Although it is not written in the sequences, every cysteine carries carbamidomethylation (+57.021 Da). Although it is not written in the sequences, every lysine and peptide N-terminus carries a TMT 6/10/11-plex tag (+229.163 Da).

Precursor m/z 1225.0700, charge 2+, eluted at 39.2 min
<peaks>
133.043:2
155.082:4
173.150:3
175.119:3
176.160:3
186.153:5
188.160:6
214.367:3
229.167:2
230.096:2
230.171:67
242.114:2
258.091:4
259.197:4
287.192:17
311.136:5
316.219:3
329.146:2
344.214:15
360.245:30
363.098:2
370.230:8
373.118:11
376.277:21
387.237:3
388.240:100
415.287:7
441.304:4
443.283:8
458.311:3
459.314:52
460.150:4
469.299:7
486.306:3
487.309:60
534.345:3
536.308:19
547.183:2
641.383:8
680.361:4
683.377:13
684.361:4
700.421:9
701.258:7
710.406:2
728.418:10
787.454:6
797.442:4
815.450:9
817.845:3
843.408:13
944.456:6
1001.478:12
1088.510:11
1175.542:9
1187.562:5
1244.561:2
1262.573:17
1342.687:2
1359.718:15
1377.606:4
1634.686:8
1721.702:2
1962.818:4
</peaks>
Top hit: GTVPGSSPCDSSSGTCFCK
Estimated confidence: very strong, 99%
Could also be: none
PTMs: only the fixed ones; Elemental formula: C94[13C]8H163N25[15N]2O36S3; Precursor mass error: +5.3 ppm; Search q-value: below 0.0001; Protein match: Laminin subunit beta-2 (Lamb2, Q61292); Protein positions: 479-497; Organism: Mus musculus
What each peak is: 376.277 = y_1, 536.308 = y_2, 683.377 = y_3, 843.408 = y_4, 944.456 = y_5, 1001.478 = y_6, 1088.510 = y_7, 1175.542 = y_8, 1262.573 = y_9, 1377.606 = y_10, 1634.686 = y_12, 817.845 = y_12^2, 1962.818 = y_16, 287.192 = b_1, 388.240 = b_2, 487.309 = b_3, 641.383 = b_5, 728.418 = b_6, 815.450 = b_7, 1187.562 = b_10, 1244.561 = y_9-H2O, 370.230 = b_2-H2O, 469.299 = b_3-H2O, 710.406 = b_6-H2O, 797.442 = b_7-H2O, 259.197 = a_1, 360.245 = a_2, 459.314 = a_3, 700.421 = a_6, 787.454 = a_7, 155.082 = internal PG, 230.096 = internal PC-CO, 242.114 = internal PGS, 258.091 = internal PC, 329.146 = internal PGSS, 363.098 = internal CDS, 373.118 = internal PCD, 460.150 = internal SPCD, 547.183 = internal PCDSS, 133.043 = Imm-C(cam), 230.171 = whole tag

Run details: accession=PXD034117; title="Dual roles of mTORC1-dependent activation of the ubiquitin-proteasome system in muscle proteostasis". Biological source: Mus musculus. Recorded for this sample: material: skeletal muscle. Digestion of the proteins employed trypsin. MS/MS acquired on Q Exactive HF.